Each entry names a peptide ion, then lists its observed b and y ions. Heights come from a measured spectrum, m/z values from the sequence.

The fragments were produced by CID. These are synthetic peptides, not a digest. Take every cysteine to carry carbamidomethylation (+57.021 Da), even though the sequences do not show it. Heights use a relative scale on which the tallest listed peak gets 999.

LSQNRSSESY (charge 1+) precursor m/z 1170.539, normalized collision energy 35
pico 329.18 intens. 8 b_3
pico 443.22 intens. 43 b_4
pico 485.19 intens. 9 y_4
pico 572.22 intens. 9 y_5
pico 599.33 intens. 226 b_5
pico 686.36 intens. 102 b_6
pico 728.32 intens. 99 y_6
pico 773.39 intens. 94 b_7
pico 842.36 intens. 98 y_7
pico 902.43 intens. 999 b_8
pico 970.42 intens. 65 y_8
pico 989.46 intens. 315 b_9
pico 1057.45 intens. 42 y_9

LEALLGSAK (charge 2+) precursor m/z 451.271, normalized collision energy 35
pico 147.11 intens. 8 y_1
pico 218.15 intens. 5 y_2
pico 243.13 intens. 369 b_2
pico 305.18 intens. 16 y_3
pico 314.17 intens. 95 b_3
pico 330.21 intens. 4 y_7(2+)
pico 362.20 intens. 113 y_4
pico 394.73 intens. 5 y_8(2+)
pico 427.26 intens. 52 b_4
pico 475.29 intens. 134 y_5
pico 540.34 intens. 52 b_5
pico 588.37 intens. 131 y_6
pico 597.36 intens. 8 b_6
pico 659.41 intens. 999 y_7
pico 684.39 intens. 5 b_7
pico 755.43 intens. 21 b_8
pico 788.45 intens. 74 y_8

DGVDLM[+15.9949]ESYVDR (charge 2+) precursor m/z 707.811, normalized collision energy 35
pico 272.12 intens. 134 b_3
pico 290.15 intens. 209 y_2
pico 387.15 intens. 154 b_4
pico 389.21 intens. 271 y_3
pico 458.20 intens. 55 y_7(2+)
pico 500.24 intens. 228 b_5
pico 514.74 intens. 73 y_8(2+)
pico 552.28 intens. 379 y_4
pico 572.25 intens. 149 y_9(2+)
pico 621.79 intens. 127 y_10(2+)
pico 639.31 intens. 472 y_5
pico 647.27 intens. 215 b_6
pico 650.30 intens. 67 y_11(2+)
pico 768.35 intens. 692 y_6
pico 776.31 intens. 218 b_7
pico 863.35 intens. 157 b_8
pico 915.39 intens. 999 y_7
pico 1026.41 intens. 124 b_9
pico 1028.47 intens. 385 y_8
pico 1125.48 intens. 250 b_10
pico 1143.50 intens. 953 y_9
pico 1240.50 intens. 90 b_11
pico 1242.57 intens. 5 y_10

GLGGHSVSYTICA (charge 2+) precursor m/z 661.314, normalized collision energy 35
pico 228.13 intens. 1 b_3
pico 250.09 intens. 363 y_2
pico 255.13 intens. 1 b_6(2+)
pico 285.16 intens. 1 b_4
pico 304.66 intens. 1 b_7(2+)
pico 348.18 intens. 1 b_8(2+)
pico 363.17 intens. 64 y_3
pico 422.21 intens. 7 b_5
pico 429.71 intens. 6 b_9(2+)
pico 464.22 intens. 75 y_4
pico 480.23 intens. 12 b_10(2+)
pico 519.24 intens. 23 y_9(2+)
pico 536.77 intens. 68 b_11(2+)
pico 576.26 intens. 31 y_11(2+)
pico 608.32 intens. 531 b_7
pico 616.79 intens. 423 b_12(2+)
pico 627.28 intens. 47 y_5
pico 695.35 intens. 52 b_8
pico 714.31 intens. 56 y_6
pico 813.38 intens. 5 y_7
pico 858.41 intens. 203 b_9
pico 900.41 intens. 7 y_8
pico 959.46 intens. 182 b_10
pico 1037.47 intens. 3 y_9
pico 1072.54 intens. 999 b_11
pico 1094.49 intens. 2 y_10
pico 1151.52 intens. 5 y_11
pico 1232.57 intens. 1 b_12

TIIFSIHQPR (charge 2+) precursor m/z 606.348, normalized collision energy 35
pico 175.12 intens. 35 y_1
pico 215.14 intens. 174 b_2
pico 272.17 intens. 231 y_2
pico 328.22 intens. 217 b_3
pico 369.21 intens. 88 y_6(2+)
pico 400.23 intens. 351 y_3
pico 442.74 intens. 808 y_7(2+)
pico 470.77 intens. 21 b_8(2+)
pico 475.29 intens. 97 b_4
pico 499.28 intens. 999 y_8(2+)
pico 519.29 intens. 105 b_9(2+)
pico 537.29 intens. 687 y_4
pico 555.82 intens. 83 y_9(2+)
pico 562.32 intens. 101 b_5
pico 650.37 intens. 241 y_5
pico 675.41 intens. 53 b_6
pico 737.41 intens. 677 y_6
pico 812.47 intens. 208 b_7
pico 884.47 intens. 687 y_7
pico 940.53 intens. 261 b_8
pico 997.56 intens. 381 y_8
pico 1037.58 intens. 10 b_9
pico 1110.64 intens. 4 y_9

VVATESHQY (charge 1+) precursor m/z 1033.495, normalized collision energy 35
pico 310.14 intens. 10 y_2
pico 371.23 intens. 7 b_4
pico 447.20 intens. 135 y_3
pico 500.27 intens. 9 b_5
pico 534.23 intens. 162 y_4
pico 587.30 intens. 14 b_6
pico 663.27 intens. 47 y_5
pico 724.36 intens. 295 b_7
pico 764.32 intens. 114 y_6
pico 835.36 intens. 233 y_7
pico 852.42 intens. 999 b_8
pico 934.43 intens. 13 y_8

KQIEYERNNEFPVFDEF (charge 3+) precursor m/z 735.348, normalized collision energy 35
pico 295.13 intens. 23 y_2
pico 370.24 intens. 2 b_3
pico 396.20 intens. 18 b_6(2+)
pico 410.16 intens. 65 y_3
pico 474.25 intens. 15 b_7(2+)
pico 499.29 intens. 2 b_4
pico 531.27 intens. 17 b_8(2+)
pico 557.22 intens. 161 y_4
pico 588.29 intens. 124 b_9(2+)
pico 652.82 intens. 410 b_10(2+)
pico 656.29 intens. 16 y_5
pico 707.33 intens. 46 y_11(2+)
pico 726.35 intens. 998 b_11(2+)
pico 753.35 intens. 452 y_6
pico 771.85 intens. 6 y_12(2+)
pico 774.88 intens. 43 b_12(2+)
pico 824.41 intens. 851 b_13(2+)
pico 853.38 intens. 2 y_13(2+)
pico 897.94 intens. 648 b_14(2+)
pico 900.41 intens. 83 y_7
pico 947.49 intens. 14 b_7
pico 955.46 intens. 453 b_15(2+)
pico 974.44 intens. 1 y_15(2+)
pico 1019.98 intens. 999 b_16(2+)
pico 1029.46 intens. 11 y_8
pico 1038.47 intens. 4 y_16(2+)
pico 1061.54 intens. 5 b_8
pico 1143.50 intens. 3 y_9
pico 1175.58 intens. 4 b_9
pico 1257.54 intens. 2 y_10
pico 1304.62 intens. 11 b_10
pico 1451.69 intens. 2 b_11

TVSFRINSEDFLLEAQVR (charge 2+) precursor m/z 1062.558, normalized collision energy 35
pico 402.25 intens. 12 y_3
pico 435.22 intens. 11 b_4
pico 473.28 intens. 202 y_4
pico 591.32 intens. 81 b_5
pico 602.33 intens. 101 y_5
pico 610.32 intens. 20 y_10(2+)
pico 648.81 intens. 10 b_11(2+)
pico 704.41 intens. 78 b_6
pico 705.36 intens. 17 b_12(2+)
pico 710.86 intens. 40 y_12(2+)
pico 715.41 intens. 113 y_6
pico 767.40 intens. 39 y_13(2+)
pico 818.45 intens. 88 b_7
pico 826.42 intens. 10 b_14(2+)
pico 828.49 intens. 102 y_7
pico 845.45 intens. 13 y_14(2+)
pico 861.94 intens. 53 b_15(2+)
pico 905.48 intens. 180 b_8
pico 925.97 intens. 66 b_16(2+)
pico 962.50 intens. 138 y_16(2+)
pico 975.50 intens. 999 b_17(2+)
pico 975.56 intens. 999 y_8
pico 1012.03 intens. 33 y_17(2+)
pico 1034.53 intens. 594 b_9
pico 1090.59 intens. 185 y_9
pico 1149.55 intens. 899 b_10
pico 1219.63 intens. 54 y_10
pico 1296.62 intens. 103 b_11
pico 1306.66 intens. 31 y_11
pico 1409.71 intens. 87 b_12
pico 1420.71 intens. 124 y_12
pico 1522.79 intens. 123 b_13
pico 1533.79 intens. 119 y_13
pico 1651.83 intens. 273 b_14
pico 1689.89 intens. 4 y_14
pico 1722.87 intens. 42 b_15
pico 1923.99 intens. 3 y_16
pico 1950.00 intens. 79 b_17

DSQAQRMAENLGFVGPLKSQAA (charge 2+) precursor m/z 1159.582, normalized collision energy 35
pico 376.18 intens. 10 y_4
pico 402.16 intens. 12 b_4
pico 504.28 intens. 91 y_5
pico 530.22 intens. 18 b_5
pico 537.80 intens. 12 y_11(2+)
pico 594.34 intens. 22 y_12(2+)
pico 617.36 intens. 17 y_6
pico 622.79 intens. 12 b_11(2+)
pico 651.30 intens. 11 b_12(2+)
pico 651.36 intens. 11 y_13(2+)
pico 686.32 intens. 88 b_6
pico 714.41 intens. 105 y_7
pico 724.83 intens. 12 b_13(2+)
pico 751.40 intens. 30 y_15(2+)
pico 771.44 intens. 386 y_8
pico 774.37 intens. 25 b_14(2+)
pico 802.88 intens. 32 b_15(2+)
pico 817.36 intens. 71 b_7
pico 851.40 intens. 34 b_16(2+)
pico 870.50 intens. 211 y_9
pico 888.40 intens. 135 b_8
pico 894.97 intens. 27 y_17(2+)
pico 994.52 intens. 105 y_19(2+)
pico 1015.51 intens. 176 b_19(2+)
pico 1017.44 intens. 366 b_9
pico 1017.57 intens. 366 y_10
pico 1058.55 intens. 103 y_20(2+)
pico 1074.59 intens. 324 y_11
pico 1079.54 intens. 335 b_20(2+)
pico 1102.07 intens. 999 y_21(2+)
pico 1115.06 intens. 333 b_21(2+)
pico 1131.48 intens. 456 b_10
pico 1187.68 intens. 93 y_12
pico 1244.57 intens. 382 b_11
pico 1301.59 intens. 329 b_12
pico 1301.72 intens. 329 y_13
pico 1430.76 intens. 77 y_14
pico 1448.66 intens. 352 b_13
pico 1501.80 intens. 45 y_15
pico 1547.73 intens. 887 b_14
pico 1604.75 intens. 305 b_15
pico 1632.84 intens. 29 y_16
pico 1701.80 intens. 14 b_16
pico 1788.94 intens. 24 y_17
pico 1814.89 intens. 124 b_17
pico 1917.00 intens. 8 y_18
pico 1942.98 intens. 50 b_18
pico 1988.04 intens. 5 y_19